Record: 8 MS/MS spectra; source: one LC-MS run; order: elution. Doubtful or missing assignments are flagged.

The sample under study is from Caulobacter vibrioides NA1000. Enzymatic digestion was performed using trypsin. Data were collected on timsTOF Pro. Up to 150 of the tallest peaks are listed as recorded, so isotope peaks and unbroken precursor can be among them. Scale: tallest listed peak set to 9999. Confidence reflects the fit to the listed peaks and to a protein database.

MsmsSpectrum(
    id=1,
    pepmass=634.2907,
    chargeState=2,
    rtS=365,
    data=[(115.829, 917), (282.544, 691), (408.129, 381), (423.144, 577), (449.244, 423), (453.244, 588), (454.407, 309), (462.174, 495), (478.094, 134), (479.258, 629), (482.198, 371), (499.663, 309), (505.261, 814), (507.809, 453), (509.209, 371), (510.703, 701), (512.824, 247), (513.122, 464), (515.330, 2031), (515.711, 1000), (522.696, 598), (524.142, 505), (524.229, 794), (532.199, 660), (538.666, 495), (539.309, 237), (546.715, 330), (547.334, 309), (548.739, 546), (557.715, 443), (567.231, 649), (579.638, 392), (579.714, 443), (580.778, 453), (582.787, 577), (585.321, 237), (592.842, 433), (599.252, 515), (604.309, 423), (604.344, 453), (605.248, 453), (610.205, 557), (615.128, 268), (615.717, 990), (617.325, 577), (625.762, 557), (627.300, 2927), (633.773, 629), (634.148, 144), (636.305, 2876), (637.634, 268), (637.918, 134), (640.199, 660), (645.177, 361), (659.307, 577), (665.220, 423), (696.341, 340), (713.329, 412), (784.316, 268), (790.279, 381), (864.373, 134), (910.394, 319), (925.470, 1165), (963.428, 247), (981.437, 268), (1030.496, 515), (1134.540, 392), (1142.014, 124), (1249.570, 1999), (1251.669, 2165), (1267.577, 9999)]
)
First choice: unidentified

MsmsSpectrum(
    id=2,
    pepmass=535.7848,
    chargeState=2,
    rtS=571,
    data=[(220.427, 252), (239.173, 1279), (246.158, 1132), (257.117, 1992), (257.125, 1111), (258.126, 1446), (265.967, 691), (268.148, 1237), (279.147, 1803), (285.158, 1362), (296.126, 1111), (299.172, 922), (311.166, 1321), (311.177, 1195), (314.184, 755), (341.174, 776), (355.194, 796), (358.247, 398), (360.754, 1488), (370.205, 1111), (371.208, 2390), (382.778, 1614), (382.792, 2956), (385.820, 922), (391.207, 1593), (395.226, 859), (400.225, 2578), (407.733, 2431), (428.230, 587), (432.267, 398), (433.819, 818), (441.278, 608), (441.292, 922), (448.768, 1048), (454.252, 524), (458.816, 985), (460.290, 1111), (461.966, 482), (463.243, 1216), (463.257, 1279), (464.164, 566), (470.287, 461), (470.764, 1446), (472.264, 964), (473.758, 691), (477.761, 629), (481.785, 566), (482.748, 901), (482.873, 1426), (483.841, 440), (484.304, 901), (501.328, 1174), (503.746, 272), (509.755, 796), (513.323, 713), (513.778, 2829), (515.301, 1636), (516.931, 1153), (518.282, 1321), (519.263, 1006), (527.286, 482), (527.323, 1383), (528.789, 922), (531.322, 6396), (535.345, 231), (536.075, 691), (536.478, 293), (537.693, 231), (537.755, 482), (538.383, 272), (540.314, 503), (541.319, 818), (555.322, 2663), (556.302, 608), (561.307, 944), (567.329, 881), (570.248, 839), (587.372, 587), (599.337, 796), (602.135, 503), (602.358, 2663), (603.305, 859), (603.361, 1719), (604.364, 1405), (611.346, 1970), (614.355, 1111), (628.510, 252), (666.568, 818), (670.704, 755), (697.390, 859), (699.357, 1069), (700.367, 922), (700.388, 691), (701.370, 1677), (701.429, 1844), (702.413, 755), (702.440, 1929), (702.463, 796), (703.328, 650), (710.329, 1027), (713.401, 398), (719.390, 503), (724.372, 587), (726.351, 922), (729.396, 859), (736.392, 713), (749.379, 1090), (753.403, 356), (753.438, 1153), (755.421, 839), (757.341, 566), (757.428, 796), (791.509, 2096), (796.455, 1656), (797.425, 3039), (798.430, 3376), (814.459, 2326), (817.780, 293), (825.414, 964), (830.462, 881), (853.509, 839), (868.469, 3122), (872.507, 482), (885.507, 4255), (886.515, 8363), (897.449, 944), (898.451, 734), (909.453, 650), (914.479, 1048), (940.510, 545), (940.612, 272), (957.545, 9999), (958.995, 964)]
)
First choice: not identified

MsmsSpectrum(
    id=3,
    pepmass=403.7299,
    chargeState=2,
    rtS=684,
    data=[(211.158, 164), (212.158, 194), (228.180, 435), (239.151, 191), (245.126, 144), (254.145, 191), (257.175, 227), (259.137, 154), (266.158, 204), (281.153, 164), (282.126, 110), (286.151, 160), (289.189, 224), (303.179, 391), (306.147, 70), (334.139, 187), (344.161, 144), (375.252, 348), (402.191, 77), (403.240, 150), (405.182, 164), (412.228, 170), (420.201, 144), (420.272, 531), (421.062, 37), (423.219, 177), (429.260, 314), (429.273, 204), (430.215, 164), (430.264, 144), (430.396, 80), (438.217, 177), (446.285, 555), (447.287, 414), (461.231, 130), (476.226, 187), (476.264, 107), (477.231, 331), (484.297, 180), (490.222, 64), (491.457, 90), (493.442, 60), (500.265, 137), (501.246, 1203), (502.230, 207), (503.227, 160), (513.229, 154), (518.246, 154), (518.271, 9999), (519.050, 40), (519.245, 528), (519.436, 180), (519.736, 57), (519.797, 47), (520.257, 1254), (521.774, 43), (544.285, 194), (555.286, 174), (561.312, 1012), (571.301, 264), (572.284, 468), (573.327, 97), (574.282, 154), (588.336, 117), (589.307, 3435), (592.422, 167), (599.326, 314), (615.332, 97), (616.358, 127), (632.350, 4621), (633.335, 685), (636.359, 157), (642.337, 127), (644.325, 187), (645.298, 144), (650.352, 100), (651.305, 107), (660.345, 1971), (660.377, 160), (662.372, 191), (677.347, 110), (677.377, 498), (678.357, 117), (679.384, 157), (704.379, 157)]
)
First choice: unidentified

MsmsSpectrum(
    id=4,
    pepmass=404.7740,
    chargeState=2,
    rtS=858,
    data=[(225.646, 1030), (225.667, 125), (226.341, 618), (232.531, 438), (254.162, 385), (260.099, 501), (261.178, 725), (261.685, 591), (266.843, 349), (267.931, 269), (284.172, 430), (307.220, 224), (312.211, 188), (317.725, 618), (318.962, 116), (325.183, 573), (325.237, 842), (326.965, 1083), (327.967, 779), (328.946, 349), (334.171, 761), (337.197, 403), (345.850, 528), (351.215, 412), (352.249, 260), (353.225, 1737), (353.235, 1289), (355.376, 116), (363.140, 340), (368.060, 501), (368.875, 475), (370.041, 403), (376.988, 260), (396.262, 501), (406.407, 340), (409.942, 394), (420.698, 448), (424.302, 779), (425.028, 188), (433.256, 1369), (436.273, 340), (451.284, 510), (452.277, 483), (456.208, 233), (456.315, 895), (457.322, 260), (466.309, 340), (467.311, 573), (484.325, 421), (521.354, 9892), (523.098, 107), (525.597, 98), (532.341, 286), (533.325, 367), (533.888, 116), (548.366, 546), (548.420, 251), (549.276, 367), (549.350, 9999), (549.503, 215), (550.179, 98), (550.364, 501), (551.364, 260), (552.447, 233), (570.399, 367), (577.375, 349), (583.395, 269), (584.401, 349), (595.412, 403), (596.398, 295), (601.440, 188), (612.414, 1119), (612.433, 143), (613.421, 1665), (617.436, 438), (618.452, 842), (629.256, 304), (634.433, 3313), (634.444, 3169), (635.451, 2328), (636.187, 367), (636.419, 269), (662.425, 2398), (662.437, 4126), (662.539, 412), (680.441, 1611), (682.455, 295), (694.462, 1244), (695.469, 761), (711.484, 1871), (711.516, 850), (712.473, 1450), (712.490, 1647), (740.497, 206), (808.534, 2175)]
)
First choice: PVRPVLK - 85%; something unlisted - 15%
Precursor mass error: +0.5 ppm; Matched intensity: 51%
Annotated peaks: 549.350 b5; 521.354 a5; 662.437 b6; 634.433 a6; 808.534 prec; 711.484 y6; 353.225 b3; 712.490 y6 iso1; 433.256 b4-17; 694.462 y6-17; 612.414 y5; 225.646 b4^2; 456.315 y4; 325.237 a3; 695.469 y6-17 iso1; 396.262 prec-17^2; 466.309 int. RPVL; 457.322 y4 iso1

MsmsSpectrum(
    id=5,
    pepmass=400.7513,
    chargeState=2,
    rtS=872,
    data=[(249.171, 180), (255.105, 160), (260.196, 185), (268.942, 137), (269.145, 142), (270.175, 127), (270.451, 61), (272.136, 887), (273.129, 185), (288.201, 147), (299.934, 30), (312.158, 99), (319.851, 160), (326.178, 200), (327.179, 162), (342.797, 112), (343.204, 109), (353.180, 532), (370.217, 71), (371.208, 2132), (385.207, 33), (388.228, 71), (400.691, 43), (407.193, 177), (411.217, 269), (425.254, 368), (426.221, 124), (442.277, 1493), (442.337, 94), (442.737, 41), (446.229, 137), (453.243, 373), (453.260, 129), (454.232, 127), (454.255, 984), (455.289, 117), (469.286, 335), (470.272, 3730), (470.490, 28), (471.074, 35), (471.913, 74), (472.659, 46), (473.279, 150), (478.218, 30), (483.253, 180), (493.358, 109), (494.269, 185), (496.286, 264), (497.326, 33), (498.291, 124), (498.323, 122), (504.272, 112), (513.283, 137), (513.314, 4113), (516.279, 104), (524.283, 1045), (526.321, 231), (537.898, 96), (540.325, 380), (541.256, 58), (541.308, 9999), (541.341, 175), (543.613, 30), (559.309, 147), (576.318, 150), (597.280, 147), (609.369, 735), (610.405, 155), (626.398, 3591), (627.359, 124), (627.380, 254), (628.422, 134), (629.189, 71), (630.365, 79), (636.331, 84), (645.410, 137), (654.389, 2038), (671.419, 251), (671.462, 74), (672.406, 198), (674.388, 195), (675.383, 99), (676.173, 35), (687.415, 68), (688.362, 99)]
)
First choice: RDVVAIK - 55%; something unlisted - 45%
Annotated peaks: 541.308 b5; 513.314 a5; 470.272 b4; 626.398 y6-18; 371.208 b3; 654.389 b6; 442.277 a4; 524.283 b5-17; 272.136 b2; 453.243 b4-17; 627.380 y6-17; 260.196 y2; 255.105 b2-17; 343.204 a3; 385.207 int. DVVA

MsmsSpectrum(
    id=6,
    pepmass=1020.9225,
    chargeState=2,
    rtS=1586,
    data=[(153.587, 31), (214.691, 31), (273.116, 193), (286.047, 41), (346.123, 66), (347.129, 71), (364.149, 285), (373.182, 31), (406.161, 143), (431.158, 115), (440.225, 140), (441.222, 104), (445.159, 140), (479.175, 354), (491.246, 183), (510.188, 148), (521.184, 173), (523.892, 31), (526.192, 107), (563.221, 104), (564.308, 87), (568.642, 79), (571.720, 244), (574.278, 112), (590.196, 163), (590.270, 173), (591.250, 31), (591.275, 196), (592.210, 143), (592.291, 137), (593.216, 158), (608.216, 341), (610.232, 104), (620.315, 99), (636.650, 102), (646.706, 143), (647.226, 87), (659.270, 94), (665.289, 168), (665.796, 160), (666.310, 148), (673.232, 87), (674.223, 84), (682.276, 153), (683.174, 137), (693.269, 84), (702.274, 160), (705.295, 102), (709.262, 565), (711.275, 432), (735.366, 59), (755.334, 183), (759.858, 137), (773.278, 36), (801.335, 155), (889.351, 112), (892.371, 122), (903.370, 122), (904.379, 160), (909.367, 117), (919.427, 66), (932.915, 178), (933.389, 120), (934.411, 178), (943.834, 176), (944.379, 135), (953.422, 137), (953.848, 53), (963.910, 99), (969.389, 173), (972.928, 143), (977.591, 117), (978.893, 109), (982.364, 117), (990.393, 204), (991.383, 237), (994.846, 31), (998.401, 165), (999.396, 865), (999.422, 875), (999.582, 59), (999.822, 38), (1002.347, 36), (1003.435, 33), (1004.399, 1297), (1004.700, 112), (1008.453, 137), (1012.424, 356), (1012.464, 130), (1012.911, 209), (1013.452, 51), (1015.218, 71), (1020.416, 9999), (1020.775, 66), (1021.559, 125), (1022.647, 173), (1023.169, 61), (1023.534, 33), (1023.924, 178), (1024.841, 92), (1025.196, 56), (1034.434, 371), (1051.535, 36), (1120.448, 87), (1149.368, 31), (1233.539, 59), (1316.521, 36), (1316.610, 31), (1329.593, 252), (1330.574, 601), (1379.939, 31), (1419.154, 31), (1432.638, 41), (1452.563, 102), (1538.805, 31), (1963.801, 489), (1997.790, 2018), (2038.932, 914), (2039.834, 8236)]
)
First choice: unidentified
Some peaks fit a peptide that may have been co-isolated: YAEDETPLDPDSDC[+57.0215]PASR [z=2] - 364.149 b3; 479.175 b4; 590.270 y5; 608.216 b5; 705.295 y6; 1034.434 b9

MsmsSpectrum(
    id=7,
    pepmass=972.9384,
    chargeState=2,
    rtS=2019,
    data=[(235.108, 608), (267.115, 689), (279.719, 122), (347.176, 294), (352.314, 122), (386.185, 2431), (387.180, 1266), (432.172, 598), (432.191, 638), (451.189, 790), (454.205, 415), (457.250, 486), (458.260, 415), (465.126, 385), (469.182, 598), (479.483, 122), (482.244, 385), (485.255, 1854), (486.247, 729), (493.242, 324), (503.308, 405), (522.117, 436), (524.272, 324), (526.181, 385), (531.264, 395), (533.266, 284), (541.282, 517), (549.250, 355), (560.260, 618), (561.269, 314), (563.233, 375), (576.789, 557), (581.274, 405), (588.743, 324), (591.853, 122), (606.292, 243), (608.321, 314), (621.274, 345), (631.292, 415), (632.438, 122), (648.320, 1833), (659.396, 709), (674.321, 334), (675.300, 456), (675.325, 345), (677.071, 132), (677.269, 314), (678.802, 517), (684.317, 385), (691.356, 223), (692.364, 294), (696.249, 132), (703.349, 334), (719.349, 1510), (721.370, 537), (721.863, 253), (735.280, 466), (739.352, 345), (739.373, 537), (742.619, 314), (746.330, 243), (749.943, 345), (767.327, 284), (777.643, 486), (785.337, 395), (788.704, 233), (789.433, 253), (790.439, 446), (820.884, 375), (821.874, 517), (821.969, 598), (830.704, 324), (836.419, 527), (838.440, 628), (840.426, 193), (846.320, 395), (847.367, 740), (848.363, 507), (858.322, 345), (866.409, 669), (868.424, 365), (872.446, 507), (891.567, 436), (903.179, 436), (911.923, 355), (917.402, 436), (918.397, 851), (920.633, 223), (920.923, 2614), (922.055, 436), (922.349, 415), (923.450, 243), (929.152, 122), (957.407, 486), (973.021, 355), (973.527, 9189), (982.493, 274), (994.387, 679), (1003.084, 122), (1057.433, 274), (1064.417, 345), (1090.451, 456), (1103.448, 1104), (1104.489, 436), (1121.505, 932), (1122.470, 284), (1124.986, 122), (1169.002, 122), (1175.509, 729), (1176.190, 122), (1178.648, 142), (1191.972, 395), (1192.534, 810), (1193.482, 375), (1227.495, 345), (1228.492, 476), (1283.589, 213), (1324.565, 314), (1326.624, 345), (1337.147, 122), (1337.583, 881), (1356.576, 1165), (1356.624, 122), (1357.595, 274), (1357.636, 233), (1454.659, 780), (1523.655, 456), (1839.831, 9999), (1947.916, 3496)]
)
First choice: no confident match

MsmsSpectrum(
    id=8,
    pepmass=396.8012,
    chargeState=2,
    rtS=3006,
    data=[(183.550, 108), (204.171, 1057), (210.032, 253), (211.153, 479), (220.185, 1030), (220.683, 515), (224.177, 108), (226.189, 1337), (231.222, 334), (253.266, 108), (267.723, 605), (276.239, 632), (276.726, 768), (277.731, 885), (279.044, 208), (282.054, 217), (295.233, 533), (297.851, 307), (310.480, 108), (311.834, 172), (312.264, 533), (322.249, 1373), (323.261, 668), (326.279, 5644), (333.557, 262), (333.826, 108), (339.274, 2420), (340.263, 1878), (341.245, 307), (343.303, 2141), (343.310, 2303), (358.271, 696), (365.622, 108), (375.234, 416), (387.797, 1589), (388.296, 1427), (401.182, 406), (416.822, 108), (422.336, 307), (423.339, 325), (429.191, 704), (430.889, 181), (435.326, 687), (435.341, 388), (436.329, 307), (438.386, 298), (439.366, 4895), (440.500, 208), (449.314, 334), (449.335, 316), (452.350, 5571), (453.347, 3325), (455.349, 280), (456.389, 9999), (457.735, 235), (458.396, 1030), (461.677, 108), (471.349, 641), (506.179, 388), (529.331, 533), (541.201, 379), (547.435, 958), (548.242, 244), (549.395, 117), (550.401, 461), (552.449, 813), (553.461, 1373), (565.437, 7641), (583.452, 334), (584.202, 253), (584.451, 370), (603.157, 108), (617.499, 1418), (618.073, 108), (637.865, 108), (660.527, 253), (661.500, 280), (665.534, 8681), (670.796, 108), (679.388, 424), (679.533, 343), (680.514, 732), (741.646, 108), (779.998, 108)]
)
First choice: unassigned